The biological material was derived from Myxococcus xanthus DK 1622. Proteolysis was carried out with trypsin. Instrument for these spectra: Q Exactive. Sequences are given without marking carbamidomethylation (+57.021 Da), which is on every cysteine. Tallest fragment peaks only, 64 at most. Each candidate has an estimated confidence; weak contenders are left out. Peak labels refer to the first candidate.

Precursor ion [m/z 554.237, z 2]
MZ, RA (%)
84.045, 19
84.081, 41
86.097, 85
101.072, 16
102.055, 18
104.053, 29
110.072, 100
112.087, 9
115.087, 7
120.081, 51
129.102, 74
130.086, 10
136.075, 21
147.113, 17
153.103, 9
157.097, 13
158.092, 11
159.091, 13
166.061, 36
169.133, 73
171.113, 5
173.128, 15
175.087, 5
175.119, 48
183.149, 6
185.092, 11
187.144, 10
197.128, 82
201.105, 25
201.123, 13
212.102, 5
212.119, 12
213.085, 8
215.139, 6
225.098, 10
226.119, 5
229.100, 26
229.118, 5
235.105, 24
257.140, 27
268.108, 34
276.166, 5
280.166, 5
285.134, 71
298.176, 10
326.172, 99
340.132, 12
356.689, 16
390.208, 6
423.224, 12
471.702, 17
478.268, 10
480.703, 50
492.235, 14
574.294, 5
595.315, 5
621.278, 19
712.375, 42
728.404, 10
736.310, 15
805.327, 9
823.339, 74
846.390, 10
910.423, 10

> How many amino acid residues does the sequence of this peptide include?
Peptide length = 8 residues.

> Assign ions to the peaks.
175.12 = y1 | 492.24 = y3 | 621.28 = y4 | 736.31 = y5 | 823.34 = y6 | 480.70 = y7(2+) | 285.13 = b2 | 158.09 = y1-NH3 | 805.33 = y6-H2O | 471.70 = y7-H2O(2+) | 257.14 = a2 | 84.05 = imm(E-H2O) | 102.06 = imm(E) | 104.05 = imm(M) | 110.07 = imm(H) | 112.09 = imm(R-NH3) | 120.08 = imm(F) | 159.09 = imm(W)

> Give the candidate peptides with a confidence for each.
1) FHSDEWMR | 99%

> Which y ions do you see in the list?
y1, y3, y4, y5, y6 and y7.